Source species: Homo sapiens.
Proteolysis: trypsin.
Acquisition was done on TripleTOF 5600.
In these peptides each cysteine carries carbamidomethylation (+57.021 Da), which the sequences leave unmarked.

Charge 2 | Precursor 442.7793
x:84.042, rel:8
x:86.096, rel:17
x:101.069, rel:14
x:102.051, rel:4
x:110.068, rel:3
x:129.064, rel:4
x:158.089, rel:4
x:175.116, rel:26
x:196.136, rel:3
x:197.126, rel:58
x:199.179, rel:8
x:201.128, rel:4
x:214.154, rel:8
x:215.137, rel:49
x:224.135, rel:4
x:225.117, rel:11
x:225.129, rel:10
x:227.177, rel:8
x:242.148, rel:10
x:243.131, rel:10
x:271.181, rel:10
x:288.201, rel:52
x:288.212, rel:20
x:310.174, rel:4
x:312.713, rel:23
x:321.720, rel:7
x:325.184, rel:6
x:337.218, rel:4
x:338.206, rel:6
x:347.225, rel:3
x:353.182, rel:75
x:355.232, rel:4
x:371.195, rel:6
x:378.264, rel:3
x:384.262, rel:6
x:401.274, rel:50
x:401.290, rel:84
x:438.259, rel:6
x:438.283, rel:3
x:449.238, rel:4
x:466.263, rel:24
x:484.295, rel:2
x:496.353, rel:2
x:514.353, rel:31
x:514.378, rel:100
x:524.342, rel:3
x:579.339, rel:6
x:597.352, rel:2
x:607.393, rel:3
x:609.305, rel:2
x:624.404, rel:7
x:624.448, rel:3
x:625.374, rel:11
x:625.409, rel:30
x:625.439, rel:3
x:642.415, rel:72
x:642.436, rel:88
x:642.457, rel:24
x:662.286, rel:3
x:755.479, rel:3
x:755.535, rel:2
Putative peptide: EIQILLR [probable]
Calculated monoisotopic mass: 883.5491 Da
Mass error: -5.7 ppm
Matched intensity: 57%
Cleavages seen: 6 of 6
Observed mass: 883.544 Da
Stretches of unproven order: none
Peak annotations: 86.096 is Imm-L/I, 175.116 is y1+, 215.137 is a2+, 227.177 is int IL, 243.131 is b2+, 271.181 is y2-NH3+, 288.201 is y2+, 321.720 is y5++, 353.182 is b3-H2O+, 371.195 is b3+, 378.264 is y6++, 384.262 is y3-NH3+, 401.290 is y3+, 466.263 is b4-H2O+, 514.378 is y4+, 579.339 is b5-H2O+, 597.352 is b5+, 625.409 is y5-NH3+, 642.436 is y5+